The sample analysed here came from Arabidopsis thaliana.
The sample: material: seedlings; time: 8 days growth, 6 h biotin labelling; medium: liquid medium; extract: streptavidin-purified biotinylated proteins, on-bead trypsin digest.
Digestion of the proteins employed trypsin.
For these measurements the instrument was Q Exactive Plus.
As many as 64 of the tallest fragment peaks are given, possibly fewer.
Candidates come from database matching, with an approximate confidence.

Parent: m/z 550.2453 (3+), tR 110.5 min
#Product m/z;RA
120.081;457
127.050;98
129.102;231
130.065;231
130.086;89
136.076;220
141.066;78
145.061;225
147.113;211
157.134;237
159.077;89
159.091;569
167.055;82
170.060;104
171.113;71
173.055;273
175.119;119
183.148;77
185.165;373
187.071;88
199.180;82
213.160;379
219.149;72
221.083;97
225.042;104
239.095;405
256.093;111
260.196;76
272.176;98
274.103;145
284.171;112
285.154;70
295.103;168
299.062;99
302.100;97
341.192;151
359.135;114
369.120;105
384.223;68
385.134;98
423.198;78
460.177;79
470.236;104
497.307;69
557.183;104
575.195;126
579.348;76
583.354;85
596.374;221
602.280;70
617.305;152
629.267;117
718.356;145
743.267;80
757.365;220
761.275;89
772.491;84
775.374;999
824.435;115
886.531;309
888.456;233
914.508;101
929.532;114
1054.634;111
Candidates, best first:
- N(deam)GETGDWIGTFEGHK [98%]
Monoisotopic mass: 1647.7165 Da | Error: -1.5 ppm | Matched intensity: 51% | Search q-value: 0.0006
Peak annotations: y1 at 147.113, y2 at 284.171, y3 at 341.192, y4 at 470.236, y5 at 617.305, y6 at 718.356, y7 at 775.374, y8 at 888.456, b2 at 173.055, b3 at 302.100, b6 at 575.195, b7 at 761.275, y1-H2O at 129.102, y1-NH3 at 130.086, y7-H2O at 757.365, b4-H2O at 385.134, b6-H2O at 557.183, b7-H2O at 743.267, a2 at 145.061, a3 at 274.103, int TG-H2O at 141.066, int TG at 159.077, int IG at 171.113, int GE at 187.071, int GDW at 359.135, immonium F at 120.081, immonium W at 159.091